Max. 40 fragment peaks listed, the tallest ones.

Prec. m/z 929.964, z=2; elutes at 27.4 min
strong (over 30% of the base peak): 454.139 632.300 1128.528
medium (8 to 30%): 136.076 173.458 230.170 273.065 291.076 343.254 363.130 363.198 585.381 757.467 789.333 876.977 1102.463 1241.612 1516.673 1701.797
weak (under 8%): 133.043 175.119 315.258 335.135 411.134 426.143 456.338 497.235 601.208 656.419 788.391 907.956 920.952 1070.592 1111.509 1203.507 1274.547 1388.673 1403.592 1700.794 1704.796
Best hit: [+229.1629]-LLEATPTDSC[+57.0215]GYFR, 99%
Chemical formula: C79[13C]4H128N19[15N]O26S
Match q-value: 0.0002
Measured neutral mass: 1857.913 Da
Residues the ladder does not order: P6-D8, S9-F13
Labelled peaks: 133.043 (imm. C(cam)); 136.076 (imm. Y); 175.119 (y1); 230.170 (tag ion); 315.258 (a1); 343.254 (b1); 456.338 (b2); 585.381 (b3); 656.419 (b4); 757.467 (b5); 789.333 (y6); 920.952 (precursor-H2O^2); 1070.592 (b8); 1102.463 (y9); 1203.507 (y10); 1274.547 (y11); 1403.592 (y12); 1516.673 (y13)

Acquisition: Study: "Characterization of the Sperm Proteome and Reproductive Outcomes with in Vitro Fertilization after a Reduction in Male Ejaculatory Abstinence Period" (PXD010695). In terms of species, the sample is from Homo sapiens. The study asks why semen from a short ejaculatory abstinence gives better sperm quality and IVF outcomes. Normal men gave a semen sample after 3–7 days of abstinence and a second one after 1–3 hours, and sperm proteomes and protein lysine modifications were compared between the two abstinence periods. The sample: material: sperm from semen; clinical group: normal. Enzymatic digestion was performed using trypsin. The instrument was Orbitrap Fusion, and the fragmentation method was HCD.